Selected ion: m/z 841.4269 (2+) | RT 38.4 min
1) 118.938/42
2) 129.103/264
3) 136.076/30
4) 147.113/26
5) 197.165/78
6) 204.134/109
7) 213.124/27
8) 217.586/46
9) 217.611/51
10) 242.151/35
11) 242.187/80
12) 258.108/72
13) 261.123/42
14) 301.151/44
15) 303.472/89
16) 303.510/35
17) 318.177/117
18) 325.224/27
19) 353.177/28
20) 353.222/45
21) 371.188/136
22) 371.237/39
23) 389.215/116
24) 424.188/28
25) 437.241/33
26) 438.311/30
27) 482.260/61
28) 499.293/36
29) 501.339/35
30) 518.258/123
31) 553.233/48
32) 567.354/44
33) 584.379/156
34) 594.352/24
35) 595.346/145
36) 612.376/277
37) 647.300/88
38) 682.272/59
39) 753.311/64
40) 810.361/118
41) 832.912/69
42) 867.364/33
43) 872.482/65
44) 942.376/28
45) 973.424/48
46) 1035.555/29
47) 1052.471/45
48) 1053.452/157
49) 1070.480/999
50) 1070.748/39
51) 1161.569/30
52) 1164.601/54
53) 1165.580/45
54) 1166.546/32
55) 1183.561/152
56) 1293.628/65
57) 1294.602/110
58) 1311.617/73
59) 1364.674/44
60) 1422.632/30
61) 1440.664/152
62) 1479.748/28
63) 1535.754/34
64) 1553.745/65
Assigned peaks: 1070.48 = y9, 612.38 = b5, 129.10 = y1-H2O, 1053.45 = y9-NH3, 584.38 = a5, 1183.56 = y10, 1440.66 = y12, 595.35 = b5-NH3, 518.26 = y5, 810.36 = y7, 318.18 = y3, 389.22 = y4, 1294.60 = y11-NH3, 204.13 = y2, 647.30 = y6, 242.19 = b2, 1311.62 = y11, 258.11 = int EQ, 832.91 = precursor-NH3^2, 872.48 = b7, 1293.63 = b10, 1553.75 = y13, 753.31 = int PYYEEA, 482.26 = b4-NH3, 682.27 = int PYYEE, 1164.60 = b9, 973.42 = y8, 553.23 = int PYYE, 353.22 = b3-H2O, 1052.47 = y9-H2O, 1364.67 = b11, 301.15 = y3-NH3, 261.12 = int PY, 499.29 = b4, 242.15 = int QL, 1535.75 = b13, 1166.55 = y10-NH3, 1422.63 = y12-H2O, 136.08 = imm(Y), 1035.56 = b8, 424.19 = int PYY, 147.11 = y1, 594.35 = b5-H2O
First choice: KLEQLPYYEEANGK (almost certain)
Modified residues: none
Molecular formula: C76H116N18O25
Calculated monoisotopic mass: 1680.8359 Da
Intensity explained: 82%
Bond coverage: 13 of 13
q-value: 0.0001
Protein: RE21095p (GstE6, Q7JZM3)
Location: 200-213
Measured neutral mass: 1680.839 Da
Order not shown by the fragments: none

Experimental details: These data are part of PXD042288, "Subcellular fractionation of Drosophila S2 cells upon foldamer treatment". The sample under study is from Drosophila melanogaster. Proteolysis was carried out with trypsin. Recorded with HCD fragmentation (instrument: Q Exactive HF).